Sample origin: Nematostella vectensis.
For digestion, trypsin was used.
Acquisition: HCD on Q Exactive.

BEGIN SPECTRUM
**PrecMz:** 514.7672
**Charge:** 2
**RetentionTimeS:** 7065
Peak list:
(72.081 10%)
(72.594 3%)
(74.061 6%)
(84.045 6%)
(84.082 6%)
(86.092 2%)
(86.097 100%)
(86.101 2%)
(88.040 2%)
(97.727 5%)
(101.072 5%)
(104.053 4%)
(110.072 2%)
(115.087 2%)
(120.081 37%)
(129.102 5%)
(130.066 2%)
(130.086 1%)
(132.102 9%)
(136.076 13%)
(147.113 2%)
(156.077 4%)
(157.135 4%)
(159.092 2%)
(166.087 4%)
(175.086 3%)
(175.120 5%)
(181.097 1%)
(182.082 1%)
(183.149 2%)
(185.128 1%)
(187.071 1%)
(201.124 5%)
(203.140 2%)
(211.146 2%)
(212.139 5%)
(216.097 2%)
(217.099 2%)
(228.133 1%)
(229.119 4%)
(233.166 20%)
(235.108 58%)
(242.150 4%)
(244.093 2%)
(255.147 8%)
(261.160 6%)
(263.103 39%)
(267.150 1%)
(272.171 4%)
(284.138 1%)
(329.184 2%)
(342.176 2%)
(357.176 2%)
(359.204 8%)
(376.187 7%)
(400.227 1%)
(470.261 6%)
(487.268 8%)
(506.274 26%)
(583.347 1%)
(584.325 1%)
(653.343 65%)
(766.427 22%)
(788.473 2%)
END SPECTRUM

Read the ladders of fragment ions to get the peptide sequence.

The precursor's neutral mass is 1027.520 Da, given m/z 514.7672 and charge 2+.

Series: y; read from: C-terminus; start: water plus a proton (19.018):
y1 175.120: +156.102 = R
y2 272.171: +97.051 = P
y3 359.204: +87.033 = S
y4 506.274: +147.070 = F
y5 653.343: +147.069 = F
y6 766.427: +113.084 = L/I
Remainder from the last y ion to MH+: 262.10 = a gap consistent with D + F, or M + M

b-ion series, N-terminus onward, starting at 1.007 (a proton):
b2 263.103: +262.096 = a gap consistent with D + F, or M + M
b3 376.187: +113.084 = L/I

Combined: <262.096>LFFSPR. These steps give only the mass of each gap. Any L could be I.

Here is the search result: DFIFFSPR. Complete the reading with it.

262.096 Da is DF, whose residues add up to 262.095.
Peptide mass: 1027.513 Da (calculated).

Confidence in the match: 0.99
Marked peaks: imm(L/I) (86.097), a1 (88.040), imm(F) (120.081), y1 (175.120), int. FI-CO (233.166), a2 (235.108), y2-NH3 (255.147), int. FI (261.160), b2 (263.103), y2 (272.171), y3-NH3 (342.176), y3 (359.204), b3 (376.187), y4 (506.274), y5 (653.343), y6 (766.427)